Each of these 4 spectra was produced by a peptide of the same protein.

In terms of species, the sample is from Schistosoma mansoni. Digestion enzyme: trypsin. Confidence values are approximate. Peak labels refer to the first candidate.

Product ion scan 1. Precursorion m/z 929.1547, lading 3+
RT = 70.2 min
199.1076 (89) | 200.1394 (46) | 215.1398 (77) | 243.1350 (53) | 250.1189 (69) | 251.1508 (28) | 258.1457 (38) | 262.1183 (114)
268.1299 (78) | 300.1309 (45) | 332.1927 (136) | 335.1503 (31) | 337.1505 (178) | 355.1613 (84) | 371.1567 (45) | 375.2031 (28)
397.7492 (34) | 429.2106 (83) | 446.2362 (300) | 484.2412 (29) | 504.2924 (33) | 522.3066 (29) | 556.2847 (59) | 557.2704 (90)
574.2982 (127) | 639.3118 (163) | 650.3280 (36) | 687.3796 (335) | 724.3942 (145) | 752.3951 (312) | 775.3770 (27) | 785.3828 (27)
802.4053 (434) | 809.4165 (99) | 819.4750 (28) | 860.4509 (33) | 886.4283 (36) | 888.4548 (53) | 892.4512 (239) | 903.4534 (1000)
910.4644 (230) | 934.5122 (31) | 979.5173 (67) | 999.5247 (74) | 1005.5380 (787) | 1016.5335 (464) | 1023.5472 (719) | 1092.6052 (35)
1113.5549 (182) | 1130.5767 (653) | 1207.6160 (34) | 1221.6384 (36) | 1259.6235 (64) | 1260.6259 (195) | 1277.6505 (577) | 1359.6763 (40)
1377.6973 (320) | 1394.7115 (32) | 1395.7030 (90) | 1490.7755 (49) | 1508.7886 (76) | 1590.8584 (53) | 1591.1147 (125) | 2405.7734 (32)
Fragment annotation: y3 +GQK (332.1927), y4 +N (446.2362), y5 +Q (574.2982), y6 +L (687.3796), y7 +D (802.4053), y8 +T (903.4534), y9 +L (1016.5335), y10 +N (1130.5767), y11 +F (1277.6505), b6 (639.3118), b7 +L (752.3951), b8 +G (809.4165), b9 +T (910.4644), b10 +L (1023.5472), b12 +PT (1221.6384), b14 +SS (1395.7030), b15 +L (1508.7886), y2-NH3 (258.1457), y4-NH3 (429.2106), y5-NH3 (557.2704), y7-NH3 (785.3828), y8-NH3 (886.4283), y10-NH3 (1113.5549), y11-NH3 (1260.6259), b4-H2O (371.1567), b5-H2O (484.2412), b9-H2O (892.4512), b10-H2O (1005.5380), b14-H2O (1377.6973), b15-H2O (1490.7755), a7 (724.3942), internal PT (199.1076), internal TI (215.1398), internal IH (251.1508), internal FN (262.1183), internal QNG (300.1309), internal LFN (375.2031)
Proposed sequence: ADTTIHLGTLPTSSLFNLTDLQNGQK
Certainty: 0.99
Other contenders: none found

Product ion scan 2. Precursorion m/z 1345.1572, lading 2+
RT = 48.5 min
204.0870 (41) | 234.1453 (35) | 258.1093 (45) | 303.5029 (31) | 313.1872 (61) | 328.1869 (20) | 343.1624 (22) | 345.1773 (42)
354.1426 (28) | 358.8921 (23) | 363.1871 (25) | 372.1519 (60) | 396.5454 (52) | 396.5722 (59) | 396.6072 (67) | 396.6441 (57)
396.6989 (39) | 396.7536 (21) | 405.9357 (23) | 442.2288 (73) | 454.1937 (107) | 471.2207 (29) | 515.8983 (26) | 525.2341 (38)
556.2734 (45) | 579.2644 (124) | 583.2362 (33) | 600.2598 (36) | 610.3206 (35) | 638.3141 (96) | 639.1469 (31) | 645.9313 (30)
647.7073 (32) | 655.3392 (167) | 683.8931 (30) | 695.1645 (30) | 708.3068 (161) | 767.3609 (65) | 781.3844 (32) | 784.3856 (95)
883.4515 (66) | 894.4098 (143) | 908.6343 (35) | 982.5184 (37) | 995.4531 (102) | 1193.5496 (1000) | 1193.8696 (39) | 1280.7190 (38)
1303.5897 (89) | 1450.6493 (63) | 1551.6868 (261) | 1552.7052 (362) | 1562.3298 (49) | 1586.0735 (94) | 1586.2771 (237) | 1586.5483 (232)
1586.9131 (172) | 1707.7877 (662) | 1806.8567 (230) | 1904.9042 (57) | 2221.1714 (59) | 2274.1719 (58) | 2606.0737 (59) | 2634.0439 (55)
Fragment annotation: y2 +SK (234.1453), y3 +E (363.1871), y5 +SE (579.2644), y6 +E (708.3068), y8 +SV (894.4098), y9 +T (995.4531), y11 +PT (1193.5496), y13 +EQ (1450.6493), y14 +T (1551.6868), y16 +GV (1707.7877), y17 +V (1806.8567), b3 +AIQ (313.1872), b4 +E (442.2288), b5 +N (556.2734), b6 +V (655.3392), b7 +E (784.3856), b8 +V (883.4515), b9 +V (982.5184), y3-H2O (345.1773), y12-H2O (1303.5897), b6-NH3 (638.3141), b7-NH3 (767.3609), internal QE (258.1093), internal VEV (328.1869), internal ENV (343.1624), internal QEN-H2O (354.1426), internal QEN (372.1519), internal QENV (471.2207)
Proposed sequence: AIQENVEVVGVTEQPTTSVESEESK
Certainty: 0.99
Other contenders: none found

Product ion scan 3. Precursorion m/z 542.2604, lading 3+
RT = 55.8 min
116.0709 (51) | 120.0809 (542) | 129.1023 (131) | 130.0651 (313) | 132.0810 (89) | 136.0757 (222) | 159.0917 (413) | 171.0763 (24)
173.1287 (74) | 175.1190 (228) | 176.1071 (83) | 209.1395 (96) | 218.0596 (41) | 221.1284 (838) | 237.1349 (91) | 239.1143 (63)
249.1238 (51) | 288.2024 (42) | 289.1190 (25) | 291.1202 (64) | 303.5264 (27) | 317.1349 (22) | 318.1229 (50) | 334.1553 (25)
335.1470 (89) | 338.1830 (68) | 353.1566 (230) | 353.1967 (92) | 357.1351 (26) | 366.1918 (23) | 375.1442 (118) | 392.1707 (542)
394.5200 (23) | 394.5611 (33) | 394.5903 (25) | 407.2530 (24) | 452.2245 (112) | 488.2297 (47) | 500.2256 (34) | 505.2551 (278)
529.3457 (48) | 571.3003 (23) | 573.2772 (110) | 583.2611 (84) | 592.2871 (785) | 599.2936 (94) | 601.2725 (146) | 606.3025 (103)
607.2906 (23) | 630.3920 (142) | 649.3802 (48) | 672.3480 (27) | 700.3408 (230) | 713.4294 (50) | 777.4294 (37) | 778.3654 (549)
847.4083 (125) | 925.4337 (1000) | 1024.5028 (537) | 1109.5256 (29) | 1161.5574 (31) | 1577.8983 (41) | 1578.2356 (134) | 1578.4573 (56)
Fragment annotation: y1 +R (175.1190), y2 +C(cam) (335.1470), y3 +G (392.1707), y4 +I (505.2551), y5 +S (592.2871), y6 +W (778.3654), y7 +F (925.4337), y8 +V (1024.5028), y9 +H (1161.5574), b2 +TF (249.1238), b5 +NTH (601.2725), b6 +V (700.3408), b7 +F (847.4083), y2-NH3 (318.1229), y3-NH3 (375.1442), y4-NH3 (488.2297), b5-H2O (583.2611), a2 (221.1284), a5 (573.2772), a6 (672.3480), internal HV-CO (209.1395), internal GC(cam) (218.0596), internal HV (237.1349), internal TH (239.1143), internal FW (334.1553), internal THV (338.1830), internal NTH (353.1566), internal NTHV (452.2245), internal FNTH (500.2256), F immonium (120.0809), W immonium (159.0917)
Proposed sequence: TFNTHVFWSIGC(cam)R
Certainty: 0.99
Other contenders: none found

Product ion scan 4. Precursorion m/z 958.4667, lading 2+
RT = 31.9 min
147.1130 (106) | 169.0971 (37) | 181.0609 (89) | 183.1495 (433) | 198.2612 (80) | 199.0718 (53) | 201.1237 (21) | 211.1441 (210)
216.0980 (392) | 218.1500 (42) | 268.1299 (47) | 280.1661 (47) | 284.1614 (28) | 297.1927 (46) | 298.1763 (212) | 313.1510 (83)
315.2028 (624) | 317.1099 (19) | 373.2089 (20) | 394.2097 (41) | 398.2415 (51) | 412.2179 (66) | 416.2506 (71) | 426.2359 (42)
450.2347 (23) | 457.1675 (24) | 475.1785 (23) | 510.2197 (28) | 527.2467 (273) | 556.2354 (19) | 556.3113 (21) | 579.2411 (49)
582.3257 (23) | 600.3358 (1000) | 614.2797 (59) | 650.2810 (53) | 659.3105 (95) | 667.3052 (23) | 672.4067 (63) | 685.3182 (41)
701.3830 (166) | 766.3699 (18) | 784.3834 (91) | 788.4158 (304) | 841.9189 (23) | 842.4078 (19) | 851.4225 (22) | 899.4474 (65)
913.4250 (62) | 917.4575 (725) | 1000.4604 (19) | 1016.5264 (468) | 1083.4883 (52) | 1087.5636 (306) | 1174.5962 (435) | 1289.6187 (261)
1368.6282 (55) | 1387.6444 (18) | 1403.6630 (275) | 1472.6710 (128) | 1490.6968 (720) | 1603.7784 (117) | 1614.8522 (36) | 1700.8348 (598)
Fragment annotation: y1 +K (147.1130), y2 +A (218.1500), y3 +P (315.2028), y4 +T (416.2506), y6 +PS (600.3358), y7 +T (701.3830), y8 +S (788.4158), y9 +E (917.4575), y10 +V (1016.5264), y11 +A (1087.5636), y12 +S (1174.5962), y13 +D (1289.6187), y14 +N (1403.6630), y15 +S (1490.6968), y16 +L (1603.7784), y17 +P (1700.8348), b2 +SQ (216.0980), b3 +P (313.1510), b4 +L (426.2359), y2-NH3 (201.1237), y3-H2O (297.1927), y3-NH3 (298.1763), y4-H2O (398.2415), y6-H2O (582.3257), y9-H2O (899.4474), y17-H2O²⁺ (841.9189), y17-NH3²⁺ (842.4078), b2-NH3 (199.0718), internal PA (169.0971), internal PL-CO (183.1495), internal PL (211.1441), internal SND (317.1099), internal PLSN (412.2179), internal PLSND (527.2467), internal PLSNDS (614.2797)
Proposed sequence: SQPLSNDSAVESTPSTPAK
Certainty: 0.99
Other contenders: none found

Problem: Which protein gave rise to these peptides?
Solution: LLGL domain-containing protein (A0A5K4FD99).

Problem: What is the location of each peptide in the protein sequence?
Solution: SQPLSNDSAVESTPSTPAK (290-308), ADTTIHLGTLPTSSLFNLTDLQNGQK (612-637), AIQENVEVVGVTEQPTTSVESEESK (919-943), TFNTHVFWSIGCR (1240-1252).

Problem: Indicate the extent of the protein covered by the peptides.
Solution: The peptides cover 83 of the 1431 residues, i.e. 6%.